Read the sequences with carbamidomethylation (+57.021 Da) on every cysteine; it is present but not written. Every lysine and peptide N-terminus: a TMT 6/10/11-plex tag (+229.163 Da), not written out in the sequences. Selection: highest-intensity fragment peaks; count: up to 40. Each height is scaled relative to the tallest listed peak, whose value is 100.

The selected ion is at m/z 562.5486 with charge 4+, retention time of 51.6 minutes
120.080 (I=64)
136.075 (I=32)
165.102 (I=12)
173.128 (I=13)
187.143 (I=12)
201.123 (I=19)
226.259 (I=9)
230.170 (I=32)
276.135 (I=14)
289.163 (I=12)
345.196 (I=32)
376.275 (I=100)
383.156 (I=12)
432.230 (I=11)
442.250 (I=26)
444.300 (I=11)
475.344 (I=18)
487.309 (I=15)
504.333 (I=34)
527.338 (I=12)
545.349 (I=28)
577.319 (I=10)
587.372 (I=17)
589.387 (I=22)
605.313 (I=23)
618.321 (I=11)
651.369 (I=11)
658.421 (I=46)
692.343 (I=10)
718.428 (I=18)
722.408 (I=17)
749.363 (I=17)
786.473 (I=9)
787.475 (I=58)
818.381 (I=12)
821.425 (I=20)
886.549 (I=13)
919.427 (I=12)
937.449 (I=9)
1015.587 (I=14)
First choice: DPYSGSTISLFQAM(+15.99)QK (99%)
Mass error: -0.3 ppm
Matched intensity: 60%
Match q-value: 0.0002
Protein's organism: Homo sapiens
Peak assignments: 376.28 (y1), 504.33 (y2), 651.37 (y3), 722.41 (y4), 345.20 (b1), 442.25 (b2), 605.31 (b3), 692.34 (b4), 749.36 (b5), 937.45 (b7), 487.31 (y2-NH3), 587.37 (y3-CH4SO), 818.38 (b6-H2O), 919.43 (b7-H2O), 577.32 (a3), 173.13 (IS-CO internal), 201.12 (IS internal), 276.14 (FQ internal), 120.08 (imm(F)), 136.08 (imm(Y)), 230.17 (tag ion)

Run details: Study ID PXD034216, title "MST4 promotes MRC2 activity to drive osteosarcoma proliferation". The sample material stems from Homo sapiens. Experimental condition: strain: SaOS-2; material: osteosarcoma cells; tmt mix: MST4 overexpression and empty vector control, three replicates each. Proteins were proteolysed with trypsin. The instrument in this experiment was Orbitrap Fusion; ions were fragmented by HCD.